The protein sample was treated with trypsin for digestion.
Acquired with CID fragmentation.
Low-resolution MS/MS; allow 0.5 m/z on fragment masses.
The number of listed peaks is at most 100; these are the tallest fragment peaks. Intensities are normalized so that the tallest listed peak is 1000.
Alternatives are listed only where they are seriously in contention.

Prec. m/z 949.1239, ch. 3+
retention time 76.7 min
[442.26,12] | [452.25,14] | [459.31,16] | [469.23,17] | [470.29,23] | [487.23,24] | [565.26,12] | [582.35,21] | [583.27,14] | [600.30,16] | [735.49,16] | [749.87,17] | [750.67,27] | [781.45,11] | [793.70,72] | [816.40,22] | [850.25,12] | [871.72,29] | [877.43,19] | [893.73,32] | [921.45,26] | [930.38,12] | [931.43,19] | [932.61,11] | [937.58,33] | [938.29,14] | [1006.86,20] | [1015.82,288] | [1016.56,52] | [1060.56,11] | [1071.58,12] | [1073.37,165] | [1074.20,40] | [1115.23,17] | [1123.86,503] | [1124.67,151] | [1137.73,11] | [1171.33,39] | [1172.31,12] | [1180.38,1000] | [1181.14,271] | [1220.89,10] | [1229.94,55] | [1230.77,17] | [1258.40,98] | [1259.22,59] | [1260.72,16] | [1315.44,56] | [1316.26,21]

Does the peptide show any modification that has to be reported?
Negative.

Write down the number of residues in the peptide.
A total of 27 residues.

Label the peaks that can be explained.
y9 at 921.45, y15(2+) at 793.70, y17(2+) at 893.73, y19(2+) at 1015.82, y20(2+) at 1073.37, y21(2+) at 1123.86, y22(2+) at 1180.38, y23(2+) at 1229.94, y24(2+) at 1258.40, y25(2+) at 1315.44, b5 at 487.23, b8 at 816.40, y10-H2O at 1016.56, b5-NH3 at 470.29, b6-H2O at 582.35

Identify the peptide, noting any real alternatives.
SENGVITDPFSLSPEHTLADADSLMAK, probability 0.99

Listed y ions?
y9, y15, y17, y19, y20, y21, y22, y23, y24 and y25.

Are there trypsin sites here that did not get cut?
Zero.

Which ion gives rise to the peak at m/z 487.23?
m/z 487.23 corresponds to b5, i.e. the first 5 residues (SENGV), charge 1+.

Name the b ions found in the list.
b5 and b8.